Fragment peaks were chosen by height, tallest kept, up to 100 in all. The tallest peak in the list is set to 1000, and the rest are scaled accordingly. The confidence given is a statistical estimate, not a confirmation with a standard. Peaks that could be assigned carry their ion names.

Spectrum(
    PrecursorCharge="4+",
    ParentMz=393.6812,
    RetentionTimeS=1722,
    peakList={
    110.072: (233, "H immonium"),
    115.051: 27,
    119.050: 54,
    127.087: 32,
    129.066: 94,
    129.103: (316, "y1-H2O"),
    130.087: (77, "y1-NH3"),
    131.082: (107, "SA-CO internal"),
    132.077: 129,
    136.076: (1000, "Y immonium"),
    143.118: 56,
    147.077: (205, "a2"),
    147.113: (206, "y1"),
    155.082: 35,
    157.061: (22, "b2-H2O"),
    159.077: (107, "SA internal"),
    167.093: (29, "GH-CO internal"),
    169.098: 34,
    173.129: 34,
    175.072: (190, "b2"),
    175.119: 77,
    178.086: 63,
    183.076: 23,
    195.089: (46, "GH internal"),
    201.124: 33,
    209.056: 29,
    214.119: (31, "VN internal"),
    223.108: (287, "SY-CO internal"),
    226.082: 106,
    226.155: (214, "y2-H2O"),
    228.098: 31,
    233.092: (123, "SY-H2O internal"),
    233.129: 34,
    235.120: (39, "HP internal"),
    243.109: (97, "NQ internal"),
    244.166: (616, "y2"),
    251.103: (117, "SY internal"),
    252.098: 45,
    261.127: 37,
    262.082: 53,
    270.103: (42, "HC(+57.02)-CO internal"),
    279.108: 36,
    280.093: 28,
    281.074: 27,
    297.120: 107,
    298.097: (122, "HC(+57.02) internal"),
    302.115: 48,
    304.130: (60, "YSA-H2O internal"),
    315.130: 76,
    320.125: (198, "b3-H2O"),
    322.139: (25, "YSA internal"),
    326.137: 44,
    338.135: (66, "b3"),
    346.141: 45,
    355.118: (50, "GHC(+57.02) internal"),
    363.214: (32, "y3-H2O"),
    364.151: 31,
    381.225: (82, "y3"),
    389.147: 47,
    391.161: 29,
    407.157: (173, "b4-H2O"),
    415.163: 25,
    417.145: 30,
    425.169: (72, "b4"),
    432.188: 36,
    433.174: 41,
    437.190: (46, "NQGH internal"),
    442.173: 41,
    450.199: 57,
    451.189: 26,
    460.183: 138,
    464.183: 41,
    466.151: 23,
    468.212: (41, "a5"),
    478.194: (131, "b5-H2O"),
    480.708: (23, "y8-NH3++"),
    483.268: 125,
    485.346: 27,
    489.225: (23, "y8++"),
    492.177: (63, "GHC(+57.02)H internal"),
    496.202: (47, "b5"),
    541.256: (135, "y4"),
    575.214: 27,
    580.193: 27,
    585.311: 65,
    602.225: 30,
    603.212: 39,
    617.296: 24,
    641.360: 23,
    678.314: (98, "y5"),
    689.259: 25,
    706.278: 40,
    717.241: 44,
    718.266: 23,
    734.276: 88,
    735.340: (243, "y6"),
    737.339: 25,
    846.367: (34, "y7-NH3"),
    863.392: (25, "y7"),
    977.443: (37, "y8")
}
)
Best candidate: SSYSAVNQGHC(+57.02)HPK
Confidence: 0.99
Runners-up: none found
Modifications: carbamidomethylation on C11; Elemental formula: C65H98N22O22S; Calculated monoisotopic mass: 1570.6947 Da; Bonds covered: 12 of 13; Source protein: Ornithine aminotransferase, mitochondrial (OAT, P04181); Protein positions: 83-96; Measured neutral mass: 1570.696 Da; Residues whose order the peaks leave open: none

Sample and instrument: Species sampled: Homo sapiens. Experimental condition: strain: HEK293T; material: cells; method: Q Exactive, data-dependent MS/MS. The peptide ions were fragmented by HCD.